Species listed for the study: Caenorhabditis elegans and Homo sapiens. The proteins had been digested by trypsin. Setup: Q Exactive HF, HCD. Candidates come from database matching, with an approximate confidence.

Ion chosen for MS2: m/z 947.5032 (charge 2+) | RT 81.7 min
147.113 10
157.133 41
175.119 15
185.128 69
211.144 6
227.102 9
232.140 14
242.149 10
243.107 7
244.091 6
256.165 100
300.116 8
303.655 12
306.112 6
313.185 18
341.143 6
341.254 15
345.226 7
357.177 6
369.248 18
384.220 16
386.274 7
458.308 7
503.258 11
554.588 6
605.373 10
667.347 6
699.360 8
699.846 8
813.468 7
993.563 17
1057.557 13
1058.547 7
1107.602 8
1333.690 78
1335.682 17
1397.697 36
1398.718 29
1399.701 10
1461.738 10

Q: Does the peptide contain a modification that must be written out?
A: Yes; oxidation on M10.

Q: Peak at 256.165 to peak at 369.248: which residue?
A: The spacing comes out at 113.083. That corresponds to leucine or isoleucine (L/I), residue mass 113.084.

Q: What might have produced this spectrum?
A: AIALQPENPM[+15.9949]AHFLLGR
Confidence in the match: 99%

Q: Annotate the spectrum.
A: b3+ 256.165; y12-CH4SO+ 1333.690; b2+ 185.128; a2+ 157.133; y12+ 1397.697; b4+ 369.248; int ALQ 313.185; y9-CH4SO+ 993.563; y1+ 175.119; a4+ 341.254; y2+ 232.140; y9+ 1057.557; int LQ 242.149; y5+ 605.373; int PE 227.102; y10-CH4SO+ 1107.602; y12++ 699.360; y7+ 813.468; y4+ 458.308; y3+ 345.226; int PEN 341.143; int EN 244.091

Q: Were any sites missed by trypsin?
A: The peptide contains none.

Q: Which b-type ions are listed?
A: b2, b3 and b4.

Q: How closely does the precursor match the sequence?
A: Against the calculated m/z of 947.5038, the error is -0.7 ppm.

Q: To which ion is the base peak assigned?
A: Ion b3+ is the peak at m/z 256.165: the first 3 residues (AIA), charge 1+.